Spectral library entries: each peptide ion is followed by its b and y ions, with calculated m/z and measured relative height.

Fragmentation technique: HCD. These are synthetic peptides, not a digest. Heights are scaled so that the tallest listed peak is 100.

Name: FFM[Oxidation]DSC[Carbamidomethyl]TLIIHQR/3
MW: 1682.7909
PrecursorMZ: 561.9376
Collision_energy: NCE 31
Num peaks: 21
175.119 17 y1
220.622 6 y3^2
277.164 13 y4^2
295.144 26 b2
303.178 28 y2
333.706 13 y5^2
440.236 75 y3
442.180 4 b3
520.787 6 y8^2
553.320 100 y4
564.303 23 y9^2
621.817 39 y10^2
666.405 76 y5
695.334 84 y11^2
768.869 31 y12^2
779.489 27 y6
880.536 19 y7
905.317 6 b7
1040.567 15 y8
1127.599 6 y9
1242.626 6 y10

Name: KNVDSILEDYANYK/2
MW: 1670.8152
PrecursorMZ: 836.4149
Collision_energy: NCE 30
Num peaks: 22
147.113 16 y1
310.176 22 y2
342.214 43 b3
424.219 35 y3
457.241 29 b4
495.256 34 y4
544.273 11 b5
657.357 27 b6
658.320 41 y5
770.441 15 b7
773.346 34 y6
899.483 8 b8
902.389 41 y7
1014.510 12 b9
1015.473 98 y8
1128.557 24 y9
1177.573 6 b10
1215.589 32 y10
1248.611 4 b11
1330.616 100 y11
1362.654 5 b12
1429.685 15 y12

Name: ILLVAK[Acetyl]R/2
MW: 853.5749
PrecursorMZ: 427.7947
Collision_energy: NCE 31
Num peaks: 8
175.119 8 y1
227.175 32 b2
340.259 4 b3
345.224 3 y2
416.262 26 y3
515.330 43 y4
628.414 100 y5
741.498 20 y6